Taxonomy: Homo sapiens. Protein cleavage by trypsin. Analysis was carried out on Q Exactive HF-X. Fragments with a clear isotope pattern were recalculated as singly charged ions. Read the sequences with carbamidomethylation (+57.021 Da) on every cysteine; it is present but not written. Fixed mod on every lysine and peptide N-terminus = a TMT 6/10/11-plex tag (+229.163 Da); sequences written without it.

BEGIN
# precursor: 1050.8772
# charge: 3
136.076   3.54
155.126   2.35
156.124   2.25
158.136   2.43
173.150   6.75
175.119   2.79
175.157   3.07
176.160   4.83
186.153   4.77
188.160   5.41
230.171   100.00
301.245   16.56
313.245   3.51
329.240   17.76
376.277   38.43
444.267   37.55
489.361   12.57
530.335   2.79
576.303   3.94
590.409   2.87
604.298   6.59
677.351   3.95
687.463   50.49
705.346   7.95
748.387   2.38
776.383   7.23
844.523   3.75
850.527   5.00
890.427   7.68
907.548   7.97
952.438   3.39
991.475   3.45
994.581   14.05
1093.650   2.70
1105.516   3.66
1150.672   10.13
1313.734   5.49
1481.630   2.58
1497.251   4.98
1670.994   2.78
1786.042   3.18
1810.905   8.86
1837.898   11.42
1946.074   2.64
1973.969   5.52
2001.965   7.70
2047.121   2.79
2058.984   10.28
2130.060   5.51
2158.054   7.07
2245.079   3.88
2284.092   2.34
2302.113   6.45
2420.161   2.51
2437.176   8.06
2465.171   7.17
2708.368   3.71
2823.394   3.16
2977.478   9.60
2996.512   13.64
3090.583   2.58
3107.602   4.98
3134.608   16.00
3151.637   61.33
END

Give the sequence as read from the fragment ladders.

Neutral mass 3149.610 Da (precursor m/z 1050.8772, 3+).

The y series goes from the C-terminus, and its starting value is water plus a proton (19.018):
y1 376.277: +357.259 = K(+229.16)
y2 489.361: +113.084 = L/I
y3 590.409: +101.048 = T
y4 687.463: +97.054 = P
y5 850.527: +163.064 = Y
y6 907.548: +57.021 = G
y7 994.581: +87.033 = S
y8 1093.650: +99.069 = V
y9 1150.672: +57.022 = G
y10 1313.734: +163.062 = Y
y11 1670.994: +357.260 = K(+229.16)
How far from the last y ion to MH+? 1479.62 = a stretch of undetermined residues

b series, read from the N-terminus, beginning at a proton (1.007):
b1 329.240: +328.233 = V with the terminal +229.16
b2 444.267: +115.027 = D
b3 604.298: +160.031 = C(+57.02)
b4 705.346: +101.048 = T
b5 776.383: +71.037 = A
b6 890.427: +114.044 = N
b7 991.475: +101.048 = T
b8 1105.516: +114.041 = N
b? 1837.898: +732.382 = a stretch of undetermined residues

b 1105.516 plus y 1670.994 differs from the neutral mass plus two protons by 375.11 = a stretch of undetermined residues

Together the steps give VDCTANTN[375.11 Da]KYGVSGYPTLK, with each open stretch written as its mass. L = Leu or Ile.

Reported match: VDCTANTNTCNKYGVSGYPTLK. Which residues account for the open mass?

375.11 Da is TC[+57.0215]N, whose residues add up to 375.121.
The peptide's calculated mass is 3149.609 Da.

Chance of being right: 99%
Explained peaks: 136.08 immonium Y; 230.17 whole tag; 301.25 a1; 329.24 b1; 376.28 y1; 444.27 b2; 489.36 y2; 576.30 a3; 590.41 y3; 604.30 b3; 677.35 a4; 687.46 y4; 705.35 b4; 748.39 a5; 776.38 b5; 850.53 y5; 890.43 b6; 907.55 y6; 991.48 b7; 994.58 y7; 1093.65 y8; 1105.52 b8; 1150.67 y9; 1313.73 y10; 1670.99 y11; 1837.90 b12; 2284.09 b17-17